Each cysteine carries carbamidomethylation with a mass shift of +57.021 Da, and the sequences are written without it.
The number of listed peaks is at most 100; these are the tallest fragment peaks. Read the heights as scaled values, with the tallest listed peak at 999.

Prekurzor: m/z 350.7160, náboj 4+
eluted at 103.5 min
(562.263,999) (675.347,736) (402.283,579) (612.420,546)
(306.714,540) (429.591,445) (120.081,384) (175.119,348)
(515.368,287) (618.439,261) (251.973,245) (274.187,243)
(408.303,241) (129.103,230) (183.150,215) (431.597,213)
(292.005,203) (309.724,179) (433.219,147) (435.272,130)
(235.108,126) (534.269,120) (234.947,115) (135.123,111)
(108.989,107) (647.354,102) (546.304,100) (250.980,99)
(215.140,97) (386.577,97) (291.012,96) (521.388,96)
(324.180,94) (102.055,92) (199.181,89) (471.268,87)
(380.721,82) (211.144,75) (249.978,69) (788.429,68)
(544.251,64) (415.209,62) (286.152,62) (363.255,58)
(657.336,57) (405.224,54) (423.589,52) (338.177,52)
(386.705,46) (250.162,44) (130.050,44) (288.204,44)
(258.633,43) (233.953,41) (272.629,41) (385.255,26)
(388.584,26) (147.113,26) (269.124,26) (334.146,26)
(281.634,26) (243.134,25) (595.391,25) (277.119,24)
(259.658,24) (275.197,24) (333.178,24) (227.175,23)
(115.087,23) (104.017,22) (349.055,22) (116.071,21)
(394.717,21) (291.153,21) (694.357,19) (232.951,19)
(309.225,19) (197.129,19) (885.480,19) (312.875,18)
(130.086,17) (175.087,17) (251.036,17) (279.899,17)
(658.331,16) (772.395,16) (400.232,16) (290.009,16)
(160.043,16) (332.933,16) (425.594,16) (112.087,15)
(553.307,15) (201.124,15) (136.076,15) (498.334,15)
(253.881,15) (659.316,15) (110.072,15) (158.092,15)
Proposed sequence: LERFEIPIKVR
Confidence: 0.99
Modified residues: none
Monoisotopic mass: 1398.8347 Da
Precursor mass error: +0.1 ppm
Matched intensity: 61%
Source protein: Long-chain-fatty-acid--CoA ligase 4 (ACSL4, O60488)
Residues: 662-672
Species: Homo sapiens
Neutral mass: 1398.835 Da
Order not shown by the fragments: R3-F4
Peaks accounted for:
175.119 y1 +R
274.187 y2 +V
402.283 y3 +K
515.368 y4 +I
612.420 y5 +P
306.714 y5^2
363.255 y6^2 +I
386.577 y9^3 +RFE
429.591 y10^3 +E
243.134 b2 +LE
546.304 b4 +RF
675.347 b5 +E
338.177 b5^2
788.429 b6 +I
394.717 b6^2
885.480 b7 +P
158.092 y1-NH3
385.255 y3-NH3
595.391 y5-NH3
657.336 b5-H2O
215.140 a2
647.354 a5
183.150 internal-IP-CO
211.144 internal-IP
277.119 internal-FE
286.152 internal-ER
415.209 internal-ERF-H2O
433.219 internal-ERF
562.263 internal-ERFE
102.055 E immonium
112.087 R-NH3 immonium
120.081 F immonium

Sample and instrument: The origin of the sample is Homo sapiens. Proteins were proteolysed with trypsin. Tandem mass spectra were obtained by HCD.